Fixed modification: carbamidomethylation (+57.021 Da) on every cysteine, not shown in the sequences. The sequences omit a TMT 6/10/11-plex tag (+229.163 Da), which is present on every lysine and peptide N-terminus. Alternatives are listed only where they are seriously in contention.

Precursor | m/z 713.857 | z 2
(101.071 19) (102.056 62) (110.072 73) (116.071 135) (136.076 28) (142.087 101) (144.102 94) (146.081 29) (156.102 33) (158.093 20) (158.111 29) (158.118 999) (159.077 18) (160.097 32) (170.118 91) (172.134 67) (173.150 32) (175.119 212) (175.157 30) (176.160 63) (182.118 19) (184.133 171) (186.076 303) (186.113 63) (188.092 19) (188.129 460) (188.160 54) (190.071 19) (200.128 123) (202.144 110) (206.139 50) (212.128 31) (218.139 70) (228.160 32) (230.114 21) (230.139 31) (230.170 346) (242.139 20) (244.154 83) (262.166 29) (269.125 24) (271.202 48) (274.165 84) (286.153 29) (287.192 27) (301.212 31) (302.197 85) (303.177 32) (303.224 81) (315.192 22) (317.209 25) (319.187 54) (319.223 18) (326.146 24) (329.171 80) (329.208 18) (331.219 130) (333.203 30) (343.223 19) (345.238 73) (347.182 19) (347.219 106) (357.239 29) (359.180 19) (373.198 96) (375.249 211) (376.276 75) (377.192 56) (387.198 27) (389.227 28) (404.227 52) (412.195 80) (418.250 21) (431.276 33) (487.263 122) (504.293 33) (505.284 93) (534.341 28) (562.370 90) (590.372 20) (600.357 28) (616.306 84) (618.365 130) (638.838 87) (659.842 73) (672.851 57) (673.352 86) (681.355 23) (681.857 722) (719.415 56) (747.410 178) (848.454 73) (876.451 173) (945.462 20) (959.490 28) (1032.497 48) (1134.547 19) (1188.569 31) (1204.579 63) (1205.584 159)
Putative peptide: TSSLEEM[+15.9949]TQR
Match confidence: very strong, 99%
Formula: C54[13C]4H100N15[15N]O23S; Theoretical neutral mass: 1425.6972 Da; Cleavages seen: 9 of 9; Precursor neutral mass: 1425.699 Da; Order not shown by the fragments: none
Ion assignments: Imm-Q at 101.07, Imm-E at 102.06, y1-NH3 at 158.09, y1 at 175.12, intact tag at 230.17, y2-NH3 at 286.15, y2 at 303.18, a1 at 303.22, b1 at 331.22, y3-NH3 at 387.20, y3 at 404.23, b2 at 418.25, y4-CH4SO at 487.26, b3 at 505.28, a4 at 590.37, b4-H2O at 600.36, y5-CH4SO at 616.31, b4 at 618.37, p-CH4SO 2+ at 681.86, a5 at 719.42, b5 at 747.41, a6 at 848.45, b6 at 876.45, y8-CH4SO at 945.46, b7-CH4SO at 959.49, y9-CH4SO at 1032.50

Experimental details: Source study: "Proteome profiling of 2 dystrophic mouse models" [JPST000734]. This one is from Mus musculus. Conditions of this sample: strain: C57BL/6 background; material: tibialis anterior muscle; health: mixed: healthy and Duchenne muscular dystrophy models; time: 80 weeks of age; multiplexed genotypes: wild type, mdx, mdx52 (3 mice each); fraction: IEF fraction 48. The digesting enzyme was trypsin. Fragment spectra were generated by HCD and measured on Q Exactive.